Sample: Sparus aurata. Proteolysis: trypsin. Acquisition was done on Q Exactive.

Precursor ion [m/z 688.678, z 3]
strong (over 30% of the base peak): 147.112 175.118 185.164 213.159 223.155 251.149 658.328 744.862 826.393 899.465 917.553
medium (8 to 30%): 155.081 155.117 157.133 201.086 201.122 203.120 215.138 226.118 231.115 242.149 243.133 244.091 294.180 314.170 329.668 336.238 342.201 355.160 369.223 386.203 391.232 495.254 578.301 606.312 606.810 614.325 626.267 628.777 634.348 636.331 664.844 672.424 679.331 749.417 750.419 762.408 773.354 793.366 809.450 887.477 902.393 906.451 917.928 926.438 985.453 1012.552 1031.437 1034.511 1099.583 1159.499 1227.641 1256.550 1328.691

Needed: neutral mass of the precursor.
First m/z − 1.00728, then × 3: 2063.012 Da.

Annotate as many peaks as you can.
175.118 y1 +R
634.348 y6
762.408 y7 +Q
899.465 y8 +H
1012.552 y9 +L
1099.583 y10 +S
1227.641 y12 +GA
614.325 y12^2
1328.691 y13 +T
664.844 y13^2
744.862 y14^2 +C(cam)
826.393 y15^2 +Y
926.438 y17^2 +EA
213.159 b2 +VI
342.201 b3 +E
917.928 y17-17^2
185.164 a2
314.170 internal IEA

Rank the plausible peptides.
VIEAYC(cam)TGASLHQTTTGVR - 99%

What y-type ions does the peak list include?
y1, y6, y7, y8, y9, y10, y12, y13, y14, y15 and y17.

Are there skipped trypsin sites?
None were missed.

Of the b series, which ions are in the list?
b2 and b3.